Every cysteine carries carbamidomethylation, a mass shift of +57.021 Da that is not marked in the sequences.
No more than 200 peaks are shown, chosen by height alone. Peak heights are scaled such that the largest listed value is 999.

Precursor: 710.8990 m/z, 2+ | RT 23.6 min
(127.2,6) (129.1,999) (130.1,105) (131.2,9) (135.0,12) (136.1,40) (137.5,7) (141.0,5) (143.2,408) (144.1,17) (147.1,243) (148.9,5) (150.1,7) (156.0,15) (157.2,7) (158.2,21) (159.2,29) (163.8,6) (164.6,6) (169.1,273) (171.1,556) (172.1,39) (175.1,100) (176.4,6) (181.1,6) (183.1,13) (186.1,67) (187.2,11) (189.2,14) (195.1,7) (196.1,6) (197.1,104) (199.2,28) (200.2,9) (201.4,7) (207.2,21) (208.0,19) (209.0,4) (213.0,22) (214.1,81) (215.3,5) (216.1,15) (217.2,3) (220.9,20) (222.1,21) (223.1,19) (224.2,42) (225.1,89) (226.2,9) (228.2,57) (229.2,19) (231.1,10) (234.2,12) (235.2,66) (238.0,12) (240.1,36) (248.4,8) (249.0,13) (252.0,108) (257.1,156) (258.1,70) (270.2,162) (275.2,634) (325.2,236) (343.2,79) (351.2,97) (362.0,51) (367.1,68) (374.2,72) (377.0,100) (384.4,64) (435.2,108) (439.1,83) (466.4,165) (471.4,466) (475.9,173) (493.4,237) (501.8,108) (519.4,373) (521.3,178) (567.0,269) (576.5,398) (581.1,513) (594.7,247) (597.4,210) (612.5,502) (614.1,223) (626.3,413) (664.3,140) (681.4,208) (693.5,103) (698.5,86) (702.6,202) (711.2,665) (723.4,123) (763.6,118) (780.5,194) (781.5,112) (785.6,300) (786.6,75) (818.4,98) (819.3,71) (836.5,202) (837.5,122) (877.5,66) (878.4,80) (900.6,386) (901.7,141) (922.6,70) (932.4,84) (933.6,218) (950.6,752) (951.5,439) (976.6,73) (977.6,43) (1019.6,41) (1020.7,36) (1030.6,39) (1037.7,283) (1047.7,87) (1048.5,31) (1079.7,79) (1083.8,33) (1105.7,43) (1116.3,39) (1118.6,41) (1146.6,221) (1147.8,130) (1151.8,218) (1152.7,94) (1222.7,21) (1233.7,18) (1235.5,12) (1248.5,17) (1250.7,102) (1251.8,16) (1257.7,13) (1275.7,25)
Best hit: AVVNHDSLNPVKK, probability 99%
Error: +0.0 ppm
Intensity explained: 57%
Protein match: Uncharacterized protein (FOXG_17014, A0A0J9WBF3)
Position in protein: 32-44
Organism: Fusarium oxysporum
Measured neutral mass: 1419.783 Da
Stretches of unproven order: A1-V2
Assignments:
y1-H2O 129.1
a2 143.2
y1 147.1
b2 171.1
b3 270.2
y2 275.2
b4-NH3 367.1
y3 374.2
b4 384.4
y4 471.4
b9 2+ 475.9
a5 493.4
y9 2+ 519.4
b5 521.3
y10 2+ 576.5
y11 2+ 626.3
y6 698.5
b7 723.4
y7 785.6
y7 isotope 786.6
b8-H2O 818.4
b8 836.5
b8 isotope 837.5
y8 900.6
y8 isotope 901.7
a9 922.6
b9-H2O 932.4
b9-NH3 933.6
b9 950.6
b9 isotope 951.5
b10-NH3 1030.6
y9 1037.7
b10 1047.7
a11 1118.6
b11 1146.6
b11 isotope 1147.8
y10 1151.8
y10 isotope 1152.7
y11 1250.7
y11 isotope 1251.8

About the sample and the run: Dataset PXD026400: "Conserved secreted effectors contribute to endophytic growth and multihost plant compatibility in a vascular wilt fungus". Sample source (organism): Fusarium oxysporum f. sp. lycopersici 4287. Peptides were generated by digestion with trypsin. Instrument = LTQ Orbitrap Elite. Expect fragment mass errors of up to 0.5 m/z.